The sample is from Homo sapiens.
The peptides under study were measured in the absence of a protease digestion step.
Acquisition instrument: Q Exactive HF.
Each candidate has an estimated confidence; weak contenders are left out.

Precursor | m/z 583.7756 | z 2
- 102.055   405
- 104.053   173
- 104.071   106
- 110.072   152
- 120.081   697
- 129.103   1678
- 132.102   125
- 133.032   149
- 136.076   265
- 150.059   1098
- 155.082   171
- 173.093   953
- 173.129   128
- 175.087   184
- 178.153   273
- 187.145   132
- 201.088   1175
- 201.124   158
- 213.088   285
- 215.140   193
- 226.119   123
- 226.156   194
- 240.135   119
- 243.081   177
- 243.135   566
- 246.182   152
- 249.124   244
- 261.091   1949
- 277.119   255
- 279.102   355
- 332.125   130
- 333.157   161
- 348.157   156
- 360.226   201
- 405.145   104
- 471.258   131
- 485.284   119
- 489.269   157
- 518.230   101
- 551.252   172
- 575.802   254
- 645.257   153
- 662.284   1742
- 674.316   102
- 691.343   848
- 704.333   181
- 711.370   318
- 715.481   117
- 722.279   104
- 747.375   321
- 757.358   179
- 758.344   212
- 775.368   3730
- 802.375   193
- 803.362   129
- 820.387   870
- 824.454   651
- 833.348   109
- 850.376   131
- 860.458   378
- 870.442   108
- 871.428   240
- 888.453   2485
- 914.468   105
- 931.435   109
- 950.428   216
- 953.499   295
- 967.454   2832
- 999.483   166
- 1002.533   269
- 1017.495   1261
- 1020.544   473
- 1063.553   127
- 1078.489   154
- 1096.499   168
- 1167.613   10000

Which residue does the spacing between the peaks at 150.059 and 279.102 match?
gap=129.043; residue=glutamate (E); residue mass=129.043

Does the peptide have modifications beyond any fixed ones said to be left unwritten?
Yes, it bears oxidation on M3.

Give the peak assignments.
150.06 y1 +M; 279.10 y2 +E; 662.28 b5; 775.37 b6 +L; 888.45 b7 +L; 1017.50 b8 +E; 261.09 y2-H2O; 240.14 b2-H2O; 645.26 b5-NH3; 711.37 b6-CH4SO; 757.36 b6-H2O; 758.34 b6-NH3; 824.45 b7-CH4SO; 870.44 b7-H2O; 871.43 b7-NH3; 953.50 b8-CH4SO; 999.48 b8-H2O; 747.38 a6; 860.46 a7; 405.15 M(+15.99)EQ internal; 518.23 M(+15.99)EQL internal; 102.06 imm E; 104.05 imm M

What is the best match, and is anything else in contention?
1. KEM(+15.99)EQLLEM	99%

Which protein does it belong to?
Small kinetochore-associated protein (KNSTRN, Q9Y448), residues 308 to 316.

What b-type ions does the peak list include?
b5, b6, b7 and b8.